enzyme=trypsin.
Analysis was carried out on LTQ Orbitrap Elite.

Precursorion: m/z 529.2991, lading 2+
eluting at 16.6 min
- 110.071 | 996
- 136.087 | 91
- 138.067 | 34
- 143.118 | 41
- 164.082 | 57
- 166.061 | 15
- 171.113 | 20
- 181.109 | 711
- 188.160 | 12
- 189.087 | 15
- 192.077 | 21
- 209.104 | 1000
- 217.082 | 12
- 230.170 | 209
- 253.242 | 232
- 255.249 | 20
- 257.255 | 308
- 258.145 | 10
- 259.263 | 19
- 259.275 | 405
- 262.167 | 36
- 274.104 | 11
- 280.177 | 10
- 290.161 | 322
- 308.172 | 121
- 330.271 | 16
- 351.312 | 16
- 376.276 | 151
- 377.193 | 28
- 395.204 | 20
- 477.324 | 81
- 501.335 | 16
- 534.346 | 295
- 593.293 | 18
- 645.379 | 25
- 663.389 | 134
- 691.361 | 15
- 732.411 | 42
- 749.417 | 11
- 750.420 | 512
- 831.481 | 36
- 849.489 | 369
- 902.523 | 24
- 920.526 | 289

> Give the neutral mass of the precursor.
That works out to 1056.584 Da: (m/z − 1.00728) × 2.

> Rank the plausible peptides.
  HAVSEGTK(+229.16) (fairly high)

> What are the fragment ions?
376.276 -> y1, 477.324 -> y2, 534.346 -> y3, 663.389 -> y4, 750.420 -> y5, 849.489 -> y6, 920.526 -> y7, 209.104 -> b2, 308.172 -> b3, 395.204 -> b4, 645.379 -> y4-H2O, 732.411 -> y5-H2O, 831.481 -> y6-H2O, 902.523 -> y7-H2O, 290.161 -> b3-H2O, 377.193 -> b4-H2O, 181.109 -> a2, 280.177 -> a3, 143.118 -> int. AV-CO, 171.113 -> int. AV, 189.087 -> int. SE-CO, 217.082 -> int. SE, 258.145 -> int. AVS, 274.104 -> int. SEG, 110.071 -> immonium H, 230.170 -> intact tag

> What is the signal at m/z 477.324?
It is y2 at m/z 477.324: the last 2 residues (TK), charge 1+.

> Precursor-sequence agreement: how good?
We calculate m/z 529.2956, so the error is +6.6 ppm.

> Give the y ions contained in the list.
y1, y2, y3, y4, y5, y6 and y7.

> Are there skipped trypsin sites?
No missed cleavages.